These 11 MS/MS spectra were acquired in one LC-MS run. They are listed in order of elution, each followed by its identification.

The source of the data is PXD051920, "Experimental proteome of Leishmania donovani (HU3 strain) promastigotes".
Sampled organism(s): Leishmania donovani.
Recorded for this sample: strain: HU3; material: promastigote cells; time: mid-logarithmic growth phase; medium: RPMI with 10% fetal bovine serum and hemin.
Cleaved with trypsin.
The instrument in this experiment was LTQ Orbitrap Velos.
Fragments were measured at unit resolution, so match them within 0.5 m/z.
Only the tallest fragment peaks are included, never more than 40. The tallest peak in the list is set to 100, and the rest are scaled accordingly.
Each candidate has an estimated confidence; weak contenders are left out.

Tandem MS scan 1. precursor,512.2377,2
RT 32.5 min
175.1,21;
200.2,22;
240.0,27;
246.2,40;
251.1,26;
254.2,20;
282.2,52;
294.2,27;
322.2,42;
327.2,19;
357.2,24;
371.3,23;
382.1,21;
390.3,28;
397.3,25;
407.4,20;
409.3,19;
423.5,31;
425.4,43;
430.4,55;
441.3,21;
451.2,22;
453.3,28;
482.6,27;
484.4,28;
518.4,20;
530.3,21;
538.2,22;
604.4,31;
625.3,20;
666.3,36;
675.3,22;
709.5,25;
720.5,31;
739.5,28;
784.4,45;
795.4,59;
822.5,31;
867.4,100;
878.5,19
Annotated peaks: 294.2 = y2+ +M[Oxidation]K, 423.5 = y3+ +E, 625.3 = y5+ +MA, 739.5 = y6+ +N, 867.4 = y7+ +Q, 530.3 = b5+, 382.1 = b4-NH3+, 371.3 = a4+
Suggested sequence: GVQNMAEM[Oxidation]K [0.95]
Share of listed intensity explained: 22%

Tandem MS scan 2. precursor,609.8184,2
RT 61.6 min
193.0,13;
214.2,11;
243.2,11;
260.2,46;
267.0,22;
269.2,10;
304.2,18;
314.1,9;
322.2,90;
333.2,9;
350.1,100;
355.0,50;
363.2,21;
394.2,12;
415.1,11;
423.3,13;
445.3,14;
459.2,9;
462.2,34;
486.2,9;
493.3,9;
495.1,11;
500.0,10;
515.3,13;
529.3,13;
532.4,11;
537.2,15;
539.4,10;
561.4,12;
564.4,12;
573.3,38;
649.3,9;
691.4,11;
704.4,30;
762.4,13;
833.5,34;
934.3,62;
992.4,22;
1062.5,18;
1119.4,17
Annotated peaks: 363.2 = y3+ +SEK, 462.2 = y4+ +V, 704.4 = y6+ +LE, 833.5 = y7+ +E, 934.3 = y8+ +T, 1062.5 = y10+ +GA, 1119.4 = y11+ +G, 214.2 = b3+ +VGG, 515.3 = b6+ +ATE, 445.3 = y4-NH3+, 573.3 = y5-H2O+, 267.0 = b4-H2O+
Suggested sequence: VGGATELEVSEK [0.99]
Share of listed intensity explained: 36%

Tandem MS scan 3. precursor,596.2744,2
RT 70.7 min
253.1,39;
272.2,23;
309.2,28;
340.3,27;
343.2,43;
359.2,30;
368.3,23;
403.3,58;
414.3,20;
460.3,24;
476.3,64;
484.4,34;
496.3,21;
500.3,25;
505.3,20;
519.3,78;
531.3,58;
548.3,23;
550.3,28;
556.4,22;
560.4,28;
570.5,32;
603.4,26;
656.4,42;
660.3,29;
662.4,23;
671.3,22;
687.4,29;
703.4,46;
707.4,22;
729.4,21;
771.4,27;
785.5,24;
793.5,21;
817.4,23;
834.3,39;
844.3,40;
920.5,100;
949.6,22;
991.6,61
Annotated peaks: 272.2 = y2+ +PR, 359.2 = y3+ +S, 519.3 = y4+ +C[Carbamidomethyl], 656.4 = y5+ +H, 844.3 = y7+ +GM, 991.6 = y8+ +F, 496.3 = y8++, 920.5 = b8+
Suggested sequence: SIFGMHC[Carbamidomethyl]SPR [0.99]
Share of listed intensity explained: 29%

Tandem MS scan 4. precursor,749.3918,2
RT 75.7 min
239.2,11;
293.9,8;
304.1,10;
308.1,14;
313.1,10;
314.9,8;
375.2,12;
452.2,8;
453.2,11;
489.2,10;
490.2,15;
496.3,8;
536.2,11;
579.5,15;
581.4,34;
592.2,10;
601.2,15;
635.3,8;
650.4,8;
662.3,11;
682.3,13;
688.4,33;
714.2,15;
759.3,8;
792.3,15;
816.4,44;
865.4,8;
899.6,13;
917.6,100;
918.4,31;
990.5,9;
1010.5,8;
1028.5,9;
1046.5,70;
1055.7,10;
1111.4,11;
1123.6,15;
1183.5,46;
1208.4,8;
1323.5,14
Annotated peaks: 304.1 = y2+ +ER, 375.2 = y3+ +A, 601.2 = y5+ +LL, 688.4 = y6+ +S, 816.4 = y7+ +Q, 917.6 = y8+ +T, 1046.5 = y9+ +E, 1183.5 = y10+ +H, 592.2 = y10++, 314.9 = b4+, 452.2 = b5+ +H, 581.4 = b6+ +E, 682.3 = b7+ +T, 1010.5 = b10+ +QSL, 1123.6 = b11+ +L, 1323.5 = b13+ +AE, 662.3 = b13++, 1028.5 = y9-H2O+, 792.3 = b8-H2O+, 918.4 = y8+ 13C
Suggested sequence: SGGIHETQSLLAER [0.99]
Share of listed intensity explained: 70%

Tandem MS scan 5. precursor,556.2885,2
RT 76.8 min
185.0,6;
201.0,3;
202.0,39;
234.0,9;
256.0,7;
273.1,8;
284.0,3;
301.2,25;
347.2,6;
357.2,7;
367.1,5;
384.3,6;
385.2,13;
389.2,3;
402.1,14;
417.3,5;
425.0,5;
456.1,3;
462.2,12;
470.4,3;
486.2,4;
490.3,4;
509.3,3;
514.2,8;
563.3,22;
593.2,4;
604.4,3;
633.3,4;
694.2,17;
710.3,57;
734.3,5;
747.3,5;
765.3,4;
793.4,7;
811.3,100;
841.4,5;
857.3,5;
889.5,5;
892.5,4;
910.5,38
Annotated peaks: 234.0 = y2+ +SK, 347.2 = y3+ +I, 462.2 = y4+ +D, 563.3 = y5+ +T, 710.3 = y6+ +F, 811.3 = y7+ +T, 910.5 = y8+ +V, 202.0 = b2+ +SN, 301.2 = b3+ +V, 402.1 = b4+ +T, 765.3 = b7+ +FTD, 793.4 = y7-H2O+, 892.5 = y8-H2O+, 185.0 = b2-NH3+, 284.0 = b3-NH3+, 385.2 = b4-NH3+, 633.3 = b6-NH3+, 747.3 = b7-H2O+, 273.1 = a3+
Suggested sequence: SNVTFTDISK [0.99]
Share of listed intensity explained: 77%

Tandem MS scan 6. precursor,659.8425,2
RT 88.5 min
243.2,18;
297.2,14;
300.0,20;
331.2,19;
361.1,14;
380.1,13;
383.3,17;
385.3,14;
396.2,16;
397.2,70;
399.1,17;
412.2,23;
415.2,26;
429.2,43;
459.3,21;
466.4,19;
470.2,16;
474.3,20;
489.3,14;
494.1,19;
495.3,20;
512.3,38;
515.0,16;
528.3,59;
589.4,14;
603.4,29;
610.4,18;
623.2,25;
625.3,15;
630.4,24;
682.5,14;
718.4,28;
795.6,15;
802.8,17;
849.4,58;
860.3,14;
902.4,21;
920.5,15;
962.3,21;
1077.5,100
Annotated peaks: 474.3 = y4+, 603.4 = y5+ +E, 718.4 = y6+ +D, 849.4 = y7+ +M, 962.3 = y8+ +L, 1077.5 = y9+ +D, 470.2 = b4+, 385.3 = y3-H2O+
Suggested sequence: LKDLMDEAVER [0.99]
Share of listed intensity explained: 29%

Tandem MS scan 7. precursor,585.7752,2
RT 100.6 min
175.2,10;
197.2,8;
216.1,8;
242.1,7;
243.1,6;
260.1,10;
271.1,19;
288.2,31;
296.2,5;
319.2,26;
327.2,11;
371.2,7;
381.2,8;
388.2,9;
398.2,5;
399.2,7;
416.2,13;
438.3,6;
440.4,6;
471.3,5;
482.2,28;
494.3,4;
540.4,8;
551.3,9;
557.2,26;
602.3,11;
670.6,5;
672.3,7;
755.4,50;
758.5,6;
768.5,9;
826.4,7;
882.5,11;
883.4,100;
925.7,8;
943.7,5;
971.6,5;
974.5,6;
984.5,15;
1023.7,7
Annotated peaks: 175.2 = y1+ +R, 319.2 = y3+ +GS, 482.2 = y4+ +Y, 755.4 = y6+ +WS, 826.4 = y7+ +A, 883.4 = y8+ +G, 984.5 = y9+ +T, 288.2 = b2+ +WT, 416.2 = b4+ +GA, 602.3 = b5+ +W, 551.3 = y5-H2O+, 271.1 = b2-NH3+, 327.2 = b3-H2O+, 398.2 = b4-H2O+, 399.2 = b4-NH3+, 672.3 = b6-NH3+, 260.1 = a2+, 388.2 = a4+
Suggested sequence: WTGAWSYGSR [0.99]
Share of listed intensity explained: 69%

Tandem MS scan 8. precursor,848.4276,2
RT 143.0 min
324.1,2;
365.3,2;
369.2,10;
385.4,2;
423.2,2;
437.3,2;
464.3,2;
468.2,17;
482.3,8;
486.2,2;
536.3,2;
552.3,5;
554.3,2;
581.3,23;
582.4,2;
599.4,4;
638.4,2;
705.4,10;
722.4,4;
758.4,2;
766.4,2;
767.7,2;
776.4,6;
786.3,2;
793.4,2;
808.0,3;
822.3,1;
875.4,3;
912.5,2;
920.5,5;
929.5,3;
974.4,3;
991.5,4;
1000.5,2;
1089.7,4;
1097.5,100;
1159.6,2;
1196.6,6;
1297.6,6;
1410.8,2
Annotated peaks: 423.2 = y3+ +FEK, 705.4 = y6+ +PAN, 776.4 = y7+ +A, 875.4 = y8+ +V, 1089.7 = y10+ +DV, 722.4 = b5+, 920.5 = b7+ +VV, 991.5 = b8+ +A, 1159.6 = b10+ +PA, 758.4 = y7-H2O+
Suggested sequence: KEWYDVVAPANFEK [0.90] / DAVITVPAYFNDSQR [0.05]
Share of listed intensity explained: 16% | Source protein: Small ribosomal subunit protein eS1 (CGC20_0740, E9BRS2)

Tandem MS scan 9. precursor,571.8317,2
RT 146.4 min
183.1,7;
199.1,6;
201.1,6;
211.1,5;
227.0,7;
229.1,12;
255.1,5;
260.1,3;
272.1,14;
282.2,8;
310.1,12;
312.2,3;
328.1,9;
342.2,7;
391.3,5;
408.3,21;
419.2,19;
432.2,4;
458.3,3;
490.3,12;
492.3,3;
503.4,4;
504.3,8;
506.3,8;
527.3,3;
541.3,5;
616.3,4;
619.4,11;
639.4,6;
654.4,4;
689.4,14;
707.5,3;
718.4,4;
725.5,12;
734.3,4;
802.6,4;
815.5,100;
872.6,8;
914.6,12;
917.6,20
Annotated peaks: 260.1 = y2+ +LK, 391.3 = y3+ +M, 504.3 = y4+ +L, 619.4 = y5+ +D, 718.4 = y6+ +V, 815.5 = y7+ +P, 408.3 = y7++, 914.6 = y8+ +V, 229.1 = b2+ +EV, 328.1 = b3+ +V, 639.4 = b6+ +PVD, 211.1 = b2-H2O+, 506.3 = b5-H2O+, 201.1 = a2+, 310.1 = b3-H2O+ or y5++
Suggested sequence: EVVPVDLMLK [0.99]
Share of listed intensity explained: 55%

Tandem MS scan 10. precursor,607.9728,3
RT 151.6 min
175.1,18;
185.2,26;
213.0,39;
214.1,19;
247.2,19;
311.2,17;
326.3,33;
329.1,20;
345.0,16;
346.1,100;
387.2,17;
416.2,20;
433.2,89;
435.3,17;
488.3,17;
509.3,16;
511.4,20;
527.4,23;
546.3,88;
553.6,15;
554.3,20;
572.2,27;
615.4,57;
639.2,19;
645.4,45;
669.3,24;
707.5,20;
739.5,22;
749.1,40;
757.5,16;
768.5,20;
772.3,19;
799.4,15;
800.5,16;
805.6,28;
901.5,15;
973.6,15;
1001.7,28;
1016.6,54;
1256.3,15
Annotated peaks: 175.1 = y1+ +R, 346.1 = y3+ +GN, 433.2 = y4+ +S, 546.3 = y5+ +L, 645.4 = y6+ +V, 553.6 = b10++, 639.2 = b12++ +AV, 329.1 = y3-NH3+, 416.2 = y4-NH3+, 509.3 = b9-H2O++
Suggested sequence: C[Carbamidomethyl]ITDNNFVAAAVLSGNR [0.90]
Share of listed intensity explained: 38%

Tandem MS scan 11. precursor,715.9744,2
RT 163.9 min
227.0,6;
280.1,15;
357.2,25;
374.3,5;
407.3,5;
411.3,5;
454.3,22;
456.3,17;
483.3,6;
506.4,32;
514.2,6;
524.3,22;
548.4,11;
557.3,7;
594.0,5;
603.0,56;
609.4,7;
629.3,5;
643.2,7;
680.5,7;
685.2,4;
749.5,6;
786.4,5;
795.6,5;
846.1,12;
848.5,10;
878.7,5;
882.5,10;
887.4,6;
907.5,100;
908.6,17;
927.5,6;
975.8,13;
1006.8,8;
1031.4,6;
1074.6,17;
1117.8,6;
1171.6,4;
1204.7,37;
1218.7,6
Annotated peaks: 357.2 = y3+ +PLK, 456.3 = y4+ +V, 907.5 = y8+, 454.3 = y8++, 1006.8 = y9+ +V, 1204.7 = y11+ +PT, 603.0 = y11++, 227.0 = b2+ +IL, 524.3 = b5+ +PTV, 749.5 = b7+ +PQ, 975.8 = b9+ +LI, 1074.6 = b10+ +V, 1171.6 = b11+ +P, 594.0 = y11-H2O++, 407.3 = b4-H2O+, 506.4 = b5-H2O+, 908.6 = y8+ 13C
Suggested sequence: ILPTVPQLIVPLK [0.99]
Share of listed intensity explained: 71%